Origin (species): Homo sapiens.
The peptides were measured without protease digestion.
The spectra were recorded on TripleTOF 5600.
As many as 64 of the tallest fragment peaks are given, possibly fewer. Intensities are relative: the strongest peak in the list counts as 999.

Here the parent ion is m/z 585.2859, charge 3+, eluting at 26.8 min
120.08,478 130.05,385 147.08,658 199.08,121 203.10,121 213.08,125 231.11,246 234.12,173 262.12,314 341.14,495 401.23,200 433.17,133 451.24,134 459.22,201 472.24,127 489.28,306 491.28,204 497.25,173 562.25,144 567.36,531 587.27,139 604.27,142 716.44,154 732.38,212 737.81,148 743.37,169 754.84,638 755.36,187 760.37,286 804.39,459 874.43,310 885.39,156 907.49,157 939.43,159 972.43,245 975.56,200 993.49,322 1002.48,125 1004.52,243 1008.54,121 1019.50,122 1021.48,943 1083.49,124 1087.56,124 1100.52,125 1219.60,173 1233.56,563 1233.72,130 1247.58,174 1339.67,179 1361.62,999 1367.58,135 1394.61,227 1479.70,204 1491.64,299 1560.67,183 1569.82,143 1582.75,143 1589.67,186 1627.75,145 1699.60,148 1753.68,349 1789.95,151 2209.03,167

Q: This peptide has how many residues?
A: Peptide length = 14 residues.

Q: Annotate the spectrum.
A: 147.08 = y1+; 262.12 = b2+; 604.27 = b5+; 760.37 = b6+; 1021.48 = b8+; 1233.56 = b10+; 1361.62 = b11+; 754.84 = b12++; 804.39 = b13++; 130.05 = y1-NH3+; 1247.58 = y10-NH3+; 1100.52 = b9-H2O+; 234.12 = a2+; 732.38 = a6+; 993.49 = a8+; 341.14 = internal PDQ; 120.08 = Imm-F

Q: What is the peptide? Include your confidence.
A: NFDLNRNFPDQFVQ
Estimated confidence: almost certain
Other candidates: none

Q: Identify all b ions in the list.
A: b2, b5, b6, b8, b10, b11, b12 and b13.

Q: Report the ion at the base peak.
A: The peak at m/z 1361.62 is the ion b11+, which here means the first 11 residues (NFDLNRNFPDQ), charge 1+.